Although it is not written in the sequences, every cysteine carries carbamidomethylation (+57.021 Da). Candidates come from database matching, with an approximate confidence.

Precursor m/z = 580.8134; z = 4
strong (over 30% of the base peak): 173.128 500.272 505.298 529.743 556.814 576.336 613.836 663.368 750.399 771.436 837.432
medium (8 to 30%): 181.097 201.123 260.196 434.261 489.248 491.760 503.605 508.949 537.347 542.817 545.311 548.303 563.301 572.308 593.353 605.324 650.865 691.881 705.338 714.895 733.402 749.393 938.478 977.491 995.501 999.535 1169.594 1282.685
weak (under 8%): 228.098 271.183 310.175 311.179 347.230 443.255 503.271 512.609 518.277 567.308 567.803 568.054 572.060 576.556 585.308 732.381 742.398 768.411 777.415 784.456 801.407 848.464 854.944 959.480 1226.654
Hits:
* KWRELATNLNVGTSSSAASSLK (0.99)
Mods: none | Monoisotopic mass: 2319.2183 Da | Bonds covered: 14 of 21 | Stretches of unproven order: K1-T7, L21-K22
Peak identities:
y2 260.196
y3 347.230
y4 434.261
y5 505.298
y6 576.336
y7 663.368
y8 750.399
y9 837.432
y10 938.478
y11 995.501
b7 2+ 443.255
b8 999.535
b8 2+ 500.272
b9 2+ 556.814
b10 1226.654
b10 2+ 613.836
b12 2+ 691.881
b13 2+ 742.398
y11-H2O 977.491
y11-H2O 2+ 489.248
b8-NH3 2+ 491.760
b9-NH3 2+ 548.303
b10-NH3 2+ 605.324
b13-H2O 2+ 733.402
precursor-NH3 4+ 576.556
int. SL-CO 173.128
int. SL 201.123

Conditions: The biological material was derived from Homo sapiens. Sample conditions: strain: U2OS; treatment: hydroxyurea; time: 2 h; extract: His10-SUMO-2 conjugate purification (denaturing). The protease here was trypsin. Ions fragmented via HCD.